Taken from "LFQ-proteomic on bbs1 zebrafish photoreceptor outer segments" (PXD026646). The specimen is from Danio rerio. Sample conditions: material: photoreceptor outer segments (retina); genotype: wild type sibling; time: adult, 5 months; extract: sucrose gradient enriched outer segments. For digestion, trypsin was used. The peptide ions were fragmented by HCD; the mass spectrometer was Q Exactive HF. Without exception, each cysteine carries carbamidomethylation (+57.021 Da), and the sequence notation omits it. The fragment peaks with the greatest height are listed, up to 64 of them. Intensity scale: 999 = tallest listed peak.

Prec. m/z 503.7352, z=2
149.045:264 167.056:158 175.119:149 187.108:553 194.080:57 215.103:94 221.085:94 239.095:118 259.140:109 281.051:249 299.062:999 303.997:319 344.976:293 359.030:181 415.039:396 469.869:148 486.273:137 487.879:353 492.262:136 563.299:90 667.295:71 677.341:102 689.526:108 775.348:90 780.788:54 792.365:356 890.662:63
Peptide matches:
1. DVDNASMVR: 99%
Modified residues: none
Calculated monoisotopic mass: 1005.4549 Da
Cleavages seen: 5 of 8
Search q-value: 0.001
Protein match: Internexin neuronal intermediate filament protein, alpha b (inab, F1Q8F1)
Protein's organism: Danio rerio
Peak assignments: 175.119 (y1) | 187.108 (a2) | 215.103 (b2) | 492.262 (y4) | 563.299 (y5) | 677.341 (y6) | 775.348 (y7-NH3) | 792.365 (y7)